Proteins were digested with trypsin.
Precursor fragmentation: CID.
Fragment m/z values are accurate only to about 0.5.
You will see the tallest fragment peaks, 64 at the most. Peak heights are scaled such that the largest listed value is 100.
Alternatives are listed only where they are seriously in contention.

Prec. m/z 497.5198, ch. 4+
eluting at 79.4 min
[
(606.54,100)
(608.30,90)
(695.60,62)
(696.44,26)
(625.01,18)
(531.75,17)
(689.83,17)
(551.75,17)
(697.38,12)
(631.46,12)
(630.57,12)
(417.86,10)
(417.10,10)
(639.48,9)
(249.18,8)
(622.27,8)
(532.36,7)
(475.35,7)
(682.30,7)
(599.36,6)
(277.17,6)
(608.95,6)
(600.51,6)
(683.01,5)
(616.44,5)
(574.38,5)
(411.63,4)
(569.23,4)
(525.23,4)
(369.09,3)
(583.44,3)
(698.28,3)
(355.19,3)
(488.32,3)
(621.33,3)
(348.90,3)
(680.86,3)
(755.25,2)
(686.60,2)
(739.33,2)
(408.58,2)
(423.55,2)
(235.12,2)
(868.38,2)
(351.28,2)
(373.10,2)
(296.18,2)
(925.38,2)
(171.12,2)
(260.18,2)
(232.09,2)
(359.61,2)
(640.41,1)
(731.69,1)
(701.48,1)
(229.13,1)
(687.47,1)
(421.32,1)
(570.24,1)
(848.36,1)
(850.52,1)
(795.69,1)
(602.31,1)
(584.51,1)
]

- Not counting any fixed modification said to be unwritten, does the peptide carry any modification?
  No, nothing to report.

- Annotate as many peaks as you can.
  y3 or y10+++ = 417.10, y8++ = 475.35, y4 = 488.32, b5 = 525.23, y9++ = 531.75, b10++ = 569.23, y15+++ = 606.54, b11-H2O++ = 608.95, y5 = 616.44, y10++ = 625.01, y11++ = 682.30, b12++ = 686.60, b7 = 739.33

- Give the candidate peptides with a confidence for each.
  - VAPEQVDWIVPHQANKR (prob. 99%)